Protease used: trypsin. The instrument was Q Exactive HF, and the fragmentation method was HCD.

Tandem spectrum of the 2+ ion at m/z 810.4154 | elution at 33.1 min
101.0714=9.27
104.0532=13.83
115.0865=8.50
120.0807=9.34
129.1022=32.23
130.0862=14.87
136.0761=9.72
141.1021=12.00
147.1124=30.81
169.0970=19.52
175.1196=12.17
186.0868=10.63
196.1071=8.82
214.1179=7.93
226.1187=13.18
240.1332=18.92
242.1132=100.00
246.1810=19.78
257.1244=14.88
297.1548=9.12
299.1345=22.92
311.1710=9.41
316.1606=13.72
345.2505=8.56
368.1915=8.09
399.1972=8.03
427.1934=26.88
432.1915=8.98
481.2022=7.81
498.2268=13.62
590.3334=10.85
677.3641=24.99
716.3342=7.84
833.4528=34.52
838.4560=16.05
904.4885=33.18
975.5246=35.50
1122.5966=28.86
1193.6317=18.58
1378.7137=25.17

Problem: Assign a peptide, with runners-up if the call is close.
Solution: PQGQAFSAGVSGGMVVK, probability 99%

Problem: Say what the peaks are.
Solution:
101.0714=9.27 imm. Q
104.0532=13.83 imm. M
115.0865=8.50 unknown
120.0807=9.34 imm. F
129.1022=32.23 y1-H2O
130.0862=14.87 y1-NH3
136.0761=9.72 unknown
141.1021=12.00 unknown
147.1124=30.81 y1
169.0970=19.52 unknown
175.1196=12.17 unknown
186.0868=10.63 unknown
196.1071=8.82 unknown
214.1179=7.93 unknown
226.1187=13.18 b2
240.1332=18.92 unknown
242.1132=100.00 unknown
246.1810=19.78 y2
257.1244=14.88 internal GQA
297.1548=9.12 unknown
299.1345=22.92 unknown
311.1710=9.41 unknown
316.1606=13.72 unknown
345.2505=8.56 y3
368.1915=8.09 unknown
399.1972=8.03 unknown
427.1934=26.88 unknown
432.1915=8.98 unknown
481.2022=7.81 unknown
498.2268=13.62 unknown
590.3334=10.85 y6
677.3641=24.99 y7
716.3342=7.84 b7
833.4528=34.52 y9
838.4560=16.05 unknown
904.4885=33.18 y10
975.5246=35.50 unknown
1122.5966=28.86 unknown
1193.6317=18.58 unknown
1378.7137=25.17 unknown